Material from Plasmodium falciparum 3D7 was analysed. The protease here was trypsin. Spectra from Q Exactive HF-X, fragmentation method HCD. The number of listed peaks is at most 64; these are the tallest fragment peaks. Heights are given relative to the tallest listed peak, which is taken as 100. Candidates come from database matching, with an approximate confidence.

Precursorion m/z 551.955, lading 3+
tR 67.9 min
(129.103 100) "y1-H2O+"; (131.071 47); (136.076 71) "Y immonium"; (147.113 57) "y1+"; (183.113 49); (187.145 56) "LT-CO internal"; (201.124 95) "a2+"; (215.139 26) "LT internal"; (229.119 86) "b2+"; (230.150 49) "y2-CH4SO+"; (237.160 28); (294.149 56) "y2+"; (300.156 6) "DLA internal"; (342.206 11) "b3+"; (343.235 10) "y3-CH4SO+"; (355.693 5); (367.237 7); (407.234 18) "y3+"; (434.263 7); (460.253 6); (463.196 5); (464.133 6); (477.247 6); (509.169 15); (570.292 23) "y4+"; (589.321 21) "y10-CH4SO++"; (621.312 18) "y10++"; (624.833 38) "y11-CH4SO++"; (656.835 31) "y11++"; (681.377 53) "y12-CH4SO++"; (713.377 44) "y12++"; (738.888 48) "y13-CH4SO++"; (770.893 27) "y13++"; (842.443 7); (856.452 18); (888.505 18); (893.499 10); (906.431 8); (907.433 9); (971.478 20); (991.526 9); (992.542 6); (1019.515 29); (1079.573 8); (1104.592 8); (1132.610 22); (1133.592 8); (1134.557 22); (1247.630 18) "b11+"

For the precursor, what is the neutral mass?
The expression (m/z − 1.00728) × 3 evaluates to 1652.843 Da.

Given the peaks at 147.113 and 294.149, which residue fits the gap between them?
Difference 147.036, in line with methionine (M) with oxidation (residue mass 147.035).

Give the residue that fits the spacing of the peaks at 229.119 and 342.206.
The spacing of 113.087 matches leucine or isoleucine (L/I), whose residue mass is 113.084.

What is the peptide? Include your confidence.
{"LDLAGRDLTEYLM(+15.99)K": "99%"}

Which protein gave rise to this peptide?
Actin-1 (ACT1, Q8I4X0), residues 179 to 192.

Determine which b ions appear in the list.
b2, b3 and b11.